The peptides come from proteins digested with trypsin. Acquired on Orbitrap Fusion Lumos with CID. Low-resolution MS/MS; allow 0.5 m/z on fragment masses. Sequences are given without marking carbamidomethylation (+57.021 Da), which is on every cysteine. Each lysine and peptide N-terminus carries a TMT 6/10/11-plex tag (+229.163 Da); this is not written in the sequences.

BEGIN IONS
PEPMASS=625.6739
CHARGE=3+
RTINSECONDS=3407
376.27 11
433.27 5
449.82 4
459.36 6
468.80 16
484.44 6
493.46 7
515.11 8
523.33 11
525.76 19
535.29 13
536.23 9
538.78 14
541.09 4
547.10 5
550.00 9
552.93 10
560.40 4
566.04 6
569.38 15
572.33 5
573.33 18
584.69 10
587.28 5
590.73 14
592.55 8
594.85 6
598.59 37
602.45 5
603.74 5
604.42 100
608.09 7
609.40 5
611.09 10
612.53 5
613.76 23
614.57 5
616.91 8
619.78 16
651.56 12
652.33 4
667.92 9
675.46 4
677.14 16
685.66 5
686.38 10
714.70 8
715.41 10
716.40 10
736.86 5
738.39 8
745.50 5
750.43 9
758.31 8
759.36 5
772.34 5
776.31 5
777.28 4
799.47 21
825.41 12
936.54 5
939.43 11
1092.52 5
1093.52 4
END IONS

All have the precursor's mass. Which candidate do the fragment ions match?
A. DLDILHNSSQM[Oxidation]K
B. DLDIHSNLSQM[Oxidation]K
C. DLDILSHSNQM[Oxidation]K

The answer is A.

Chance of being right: 99%
Ions assigned:
ion	m/z
y1	376.27
b6++	468.80
y2	523.33
b7++	525.76
y7++	538.78
b8++	569.38
b3	573.33
prec-H2O+++	619.78
b10-H2O++	667.92
b10++	677.14
b4	686.38
y4	738.39
b11++	750.43
b5	799.47
y5	825.41
b6	936.54
y6	939.43